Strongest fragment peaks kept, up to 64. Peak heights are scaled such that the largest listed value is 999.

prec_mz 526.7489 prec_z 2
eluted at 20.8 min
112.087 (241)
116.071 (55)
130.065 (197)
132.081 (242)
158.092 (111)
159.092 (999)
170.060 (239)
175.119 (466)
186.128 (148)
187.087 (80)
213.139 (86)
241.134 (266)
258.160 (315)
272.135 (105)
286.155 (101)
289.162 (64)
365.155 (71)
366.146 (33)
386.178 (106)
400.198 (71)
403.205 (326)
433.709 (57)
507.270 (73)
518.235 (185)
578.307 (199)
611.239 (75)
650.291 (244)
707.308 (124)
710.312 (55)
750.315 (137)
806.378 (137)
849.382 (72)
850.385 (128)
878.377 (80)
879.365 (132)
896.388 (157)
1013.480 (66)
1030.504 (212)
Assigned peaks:
112.087 → R-17 immonium
158.092 → y1-17
159.092 → W immonium
175.119 → y1
258.160 → a2
272.135 → y2-17
286.155 → b2
289.162 → y2
386.178 → y3-17
400.198 → b3
403.205 → y3
433.709 → y7(2+)
518.235 → precursor-17(2+)
650.291 → b5
750.315 → y6-17
849.382 → y7-17
850.385 → a7
878.377 → b7
Best candidate: WVNLDNNR plus a sodium ion in place of a proton (+21.982 Da), site not determined [0.90]
Species: Mus musculus
Measured neutral mass: 1051.483 Da

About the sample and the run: The sample analysed here came from Mus musculus. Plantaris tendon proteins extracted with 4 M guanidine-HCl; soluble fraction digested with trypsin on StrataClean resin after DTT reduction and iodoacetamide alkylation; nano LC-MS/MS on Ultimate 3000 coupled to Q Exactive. Sample conditions: material: plantaris tendon; genotype: wild type; treatment: mechanical overload; time: 7 days overload; extract: 4 M guanidine-HCl soluble fraction. Digestion: trypsin. Source instrument: Q Exactive.